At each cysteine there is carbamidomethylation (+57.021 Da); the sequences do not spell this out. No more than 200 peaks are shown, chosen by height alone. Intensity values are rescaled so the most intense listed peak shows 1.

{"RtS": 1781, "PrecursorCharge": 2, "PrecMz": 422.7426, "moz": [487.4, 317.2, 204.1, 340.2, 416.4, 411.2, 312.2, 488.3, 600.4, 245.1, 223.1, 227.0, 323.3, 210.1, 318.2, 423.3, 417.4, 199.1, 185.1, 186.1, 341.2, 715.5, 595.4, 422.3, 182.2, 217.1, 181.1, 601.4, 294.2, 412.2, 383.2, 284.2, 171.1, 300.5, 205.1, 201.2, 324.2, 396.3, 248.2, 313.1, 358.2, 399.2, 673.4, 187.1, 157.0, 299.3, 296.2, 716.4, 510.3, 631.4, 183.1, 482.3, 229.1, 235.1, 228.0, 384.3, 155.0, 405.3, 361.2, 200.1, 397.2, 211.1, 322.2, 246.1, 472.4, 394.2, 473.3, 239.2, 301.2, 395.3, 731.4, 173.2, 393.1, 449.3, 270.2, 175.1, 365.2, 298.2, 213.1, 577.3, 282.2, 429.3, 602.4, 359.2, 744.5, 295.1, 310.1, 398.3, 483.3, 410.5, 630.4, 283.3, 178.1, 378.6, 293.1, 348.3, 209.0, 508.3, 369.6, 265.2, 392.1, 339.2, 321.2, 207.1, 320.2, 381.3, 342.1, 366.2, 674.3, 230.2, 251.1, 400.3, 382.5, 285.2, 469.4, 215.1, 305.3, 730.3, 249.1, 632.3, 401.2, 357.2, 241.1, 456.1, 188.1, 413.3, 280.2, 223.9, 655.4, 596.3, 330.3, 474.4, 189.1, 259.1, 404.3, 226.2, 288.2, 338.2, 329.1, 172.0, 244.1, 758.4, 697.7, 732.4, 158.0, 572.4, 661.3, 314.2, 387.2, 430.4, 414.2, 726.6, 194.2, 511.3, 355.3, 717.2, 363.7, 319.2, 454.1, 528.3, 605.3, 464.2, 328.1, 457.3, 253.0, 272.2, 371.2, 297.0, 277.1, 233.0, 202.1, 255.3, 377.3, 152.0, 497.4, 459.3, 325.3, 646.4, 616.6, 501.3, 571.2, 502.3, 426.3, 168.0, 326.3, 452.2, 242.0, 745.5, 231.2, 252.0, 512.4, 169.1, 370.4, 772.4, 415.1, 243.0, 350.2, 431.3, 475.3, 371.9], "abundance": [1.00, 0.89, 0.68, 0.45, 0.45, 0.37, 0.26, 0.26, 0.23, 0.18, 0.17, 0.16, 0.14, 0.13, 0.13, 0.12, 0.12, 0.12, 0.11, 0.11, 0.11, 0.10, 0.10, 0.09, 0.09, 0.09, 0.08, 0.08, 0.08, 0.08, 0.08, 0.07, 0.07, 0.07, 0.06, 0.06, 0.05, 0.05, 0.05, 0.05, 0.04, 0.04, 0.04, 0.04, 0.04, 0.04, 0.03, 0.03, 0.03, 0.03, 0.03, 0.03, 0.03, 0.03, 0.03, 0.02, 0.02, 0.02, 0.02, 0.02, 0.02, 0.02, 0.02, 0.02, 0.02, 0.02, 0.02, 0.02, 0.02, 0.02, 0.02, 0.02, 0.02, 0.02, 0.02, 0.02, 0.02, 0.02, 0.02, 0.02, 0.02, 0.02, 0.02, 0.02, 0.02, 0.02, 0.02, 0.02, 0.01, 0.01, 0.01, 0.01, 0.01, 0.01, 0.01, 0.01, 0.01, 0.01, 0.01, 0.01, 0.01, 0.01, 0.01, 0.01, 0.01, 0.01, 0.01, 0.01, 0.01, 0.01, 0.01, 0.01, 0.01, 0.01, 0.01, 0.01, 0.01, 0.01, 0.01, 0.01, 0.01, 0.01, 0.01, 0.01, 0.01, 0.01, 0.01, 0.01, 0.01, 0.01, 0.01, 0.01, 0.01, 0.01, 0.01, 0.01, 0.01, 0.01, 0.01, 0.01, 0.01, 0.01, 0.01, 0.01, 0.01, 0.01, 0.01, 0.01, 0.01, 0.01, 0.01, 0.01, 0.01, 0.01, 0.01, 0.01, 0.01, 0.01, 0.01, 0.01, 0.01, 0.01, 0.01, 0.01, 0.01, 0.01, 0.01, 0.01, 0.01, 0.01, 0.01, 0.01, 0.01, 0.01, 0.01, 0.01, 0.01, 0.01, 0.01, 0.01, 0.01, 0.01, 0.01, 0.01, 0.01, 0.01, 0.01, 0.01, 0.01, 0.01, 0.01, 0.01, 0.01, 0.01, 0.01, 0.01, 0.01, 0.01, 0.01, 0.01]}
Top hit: EDIAVLGK
Probability: 0.99
Lower-ranked matches: none
Chemical formula: C37H65N9O13
Calculated mass: 843.4702 Da
Bonds covered: 6 of 7
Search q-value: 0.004
Precursor neutral mass: 843.471 Da
Order not fixed by the main ion series: G7-K8
Ion assignments:
204.1,y2
217.1,a2
227.0,b2-18
245.1,b2
299.3,y3-18
317.2,y3
340.2,b3-18
358.2,b3
411.2,b4-18
412.2,b4-18 M+1
416.4,y4
417.4,y4 M+1
487.4,y5
488.3,y5 M+1
510.3,b5-18
511.3,b5-18 M+1
600.4,y6
601.4,y6 M+1
715.5,y7
716.4,y7 M+1

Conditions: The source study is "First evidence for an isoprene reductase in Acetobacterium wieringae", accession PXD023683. Experimental condition: organism: enrichment culture (Acetobacterium wieringae and Comamonas sp.); material: cells; medium: H2/bicarbonate minimal medium; treatment: isoprene; time: 10 days. The protein sample was treated with trypsin for digestion. Acquisition details: instrument Orbitrap Fusion Lumos, fragmentation HCD. Expect fragment mass errors of up to 0.5 m/z.